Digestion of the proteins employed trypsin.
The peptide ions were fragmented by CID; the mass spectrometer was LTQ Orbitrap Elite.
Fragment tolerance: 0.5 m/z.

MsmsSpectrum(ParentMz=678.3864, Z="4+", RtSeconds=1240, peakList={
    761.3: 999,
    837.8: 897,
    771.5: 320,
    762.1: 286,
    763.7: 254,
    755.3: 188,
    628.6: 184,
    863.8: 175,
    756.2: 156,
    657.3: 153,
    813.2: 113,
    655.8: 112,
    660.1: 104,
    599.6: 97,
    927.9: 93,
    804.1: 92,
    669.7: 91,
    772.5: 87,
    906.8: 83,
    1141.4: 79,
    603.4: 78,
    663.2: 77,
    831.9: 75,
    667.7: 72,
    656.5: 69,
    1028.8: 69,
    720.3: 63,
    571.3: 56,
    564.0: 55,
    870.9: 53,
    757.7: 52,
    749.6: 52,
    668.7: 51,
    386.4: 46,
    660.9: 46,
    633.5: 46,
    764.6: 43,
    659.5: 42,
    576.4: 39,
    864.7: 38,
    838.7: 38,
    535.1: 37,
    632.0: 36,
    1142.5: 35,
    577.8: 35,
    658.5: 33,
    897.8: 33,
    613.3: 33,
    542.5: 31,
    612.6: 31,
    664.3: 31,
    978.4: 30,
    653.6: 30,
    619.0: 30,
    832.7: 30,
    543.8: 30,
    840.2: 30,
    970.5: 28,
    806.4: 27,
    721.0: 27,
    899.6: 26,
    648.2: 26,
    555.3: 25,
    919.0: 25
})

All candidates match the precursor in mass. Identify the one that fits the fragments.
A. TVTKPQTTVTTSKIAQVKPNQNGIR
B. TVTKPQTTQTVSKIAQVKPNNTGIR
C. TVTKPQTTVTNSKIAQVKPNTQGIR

TVTKPQTTQTVSKIAQVKPNNTGIR, candidate B.

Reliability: 0.99
Ions assigned: 761.3 y21+++; 837.8 y23+++; 771.5 y7; 763.7 y14++; 863.8 y16++; 657.3 y6-NH3; 813.2 y15++; 655.8 y12++; 599.6 y11++; 927.9 y17++; 804.1 y22+++ or y15-H2O++; 772.5 y7 M+1; 906.8 b17++; 1141.4 y21++; 1028.8 y19++; 757.7 b14++; 658.5 y6-NH3 M+1; 899.6 y8